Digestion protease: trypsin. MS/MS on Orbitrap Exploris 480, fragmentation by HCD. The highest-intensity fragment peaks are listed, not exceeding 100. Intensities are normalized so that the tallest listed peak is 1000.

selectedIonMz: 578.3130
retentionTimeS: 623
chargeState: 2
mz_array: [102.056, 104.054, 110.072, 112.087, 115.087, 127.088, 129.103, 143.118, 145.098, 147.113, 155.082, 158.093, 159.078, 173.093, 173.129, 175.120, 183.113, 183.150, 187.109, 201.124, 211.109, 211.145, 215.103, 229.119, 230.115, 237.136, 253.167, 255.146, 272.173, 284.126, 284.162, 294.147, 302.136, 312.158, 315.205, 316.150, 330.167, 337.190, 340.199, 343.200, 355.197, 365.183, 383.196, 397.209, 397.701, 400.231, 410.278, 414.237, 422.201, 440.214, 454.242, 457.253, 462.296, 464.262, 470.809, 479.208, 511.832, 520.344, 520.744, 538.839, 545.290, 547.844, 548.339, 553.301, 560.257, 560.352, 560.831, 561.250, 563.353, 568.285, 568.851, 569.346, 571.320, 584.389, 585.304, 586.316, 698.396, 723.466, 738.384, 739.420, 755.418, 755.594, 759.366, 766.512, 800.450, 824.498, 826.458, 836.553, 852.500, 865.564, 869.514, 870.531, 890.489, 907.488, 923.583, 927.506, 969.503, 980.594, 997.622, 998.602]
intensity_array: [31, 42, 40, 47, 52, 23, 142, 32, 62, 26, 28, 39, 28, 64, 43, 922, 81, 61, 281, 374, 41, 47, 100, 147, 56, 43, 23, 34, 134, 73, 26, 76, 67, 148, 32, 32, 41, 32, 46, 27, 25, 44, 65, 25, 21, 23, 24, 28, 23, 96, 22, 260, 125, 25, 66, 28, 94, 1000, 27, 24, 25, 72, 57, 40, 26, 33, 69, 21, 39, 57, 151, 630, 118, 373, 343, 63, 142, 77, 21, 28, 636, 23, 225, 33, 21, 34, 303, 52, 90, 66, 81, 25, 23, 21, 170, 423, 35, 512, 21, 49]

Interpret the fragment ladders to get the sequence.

Neutral mass 1154.611 Da (precursor m/z 578.3130, 2+).

y ions: C-terminus first, starting mass water plus a proton (19.018):
y1 175.120: +156.102 = R
y2 272.173: +97.053 = P
y3 400.231: +128.058 = Q
y4 457.253: +57.022 = G
y6 698.396: +241.143 = perhaps L/I + Q (order unknown)
y7 755.418: +57.022 = G
y8 826.458: +71.040 = A
y9 927.506: +101.048 = T
Interval from the last y ion to the full peptide (MH+): 228.11 = perhaps D + L/I, or E + V, or M + P (order unknown)

In the b series, reading runs from the N-terminus and begins at a proton (1.007):
b2 229.119: +228.112 = perhaps D + L/I, or E + V, or M + P (order unknown)
b3 330.167: +101.048 = T

Reading, N- to C-terminus: [gap 228.112]TAG[gap 241.143]GQPR (unresolved stretches are given as masses).

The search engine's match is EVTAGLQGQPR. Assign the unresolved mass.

EV weighs 228.111, for the gap of 228.112.
LQ weighs 241.143, for the gap of 241.143.
Peptide mass: 1154.604 Da (calculated).

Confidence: secure
Peaks accounted for:
m/z 102.056: a1
m/z 112.087: R-NH3 immonium
m/z 158.093: y1-NH3
m/z 175.120: y1
m/z 201.124: a2
m/z 211.109: b2-H2O
m/z 229.119: b2
m/z 230.115: TAG internal
m/z 255.146: y2-NH3
m/z 272.173: y2
m/z 312.158: b3-H2O
m/z 330.167: b3
m/z 343.200: TAGL internal
m/z 383.196: b4-H2O
m/z 400.231: y3
m/z 440.214: b5-H2O
m/z 457.253: y4
m/z 553.301: b6-H2O
m/z 568.285: y5-NH3
m/z 698.396: y6
m/z 738.384: b8-H2O
m/z 755.418: y7
m/z 826.458: y8
m/z 927.506: y9
Likely also present: GEPLPERSAEA (2+), giving b3 284.126, b4 397.209, y7 759.366, y9 969.503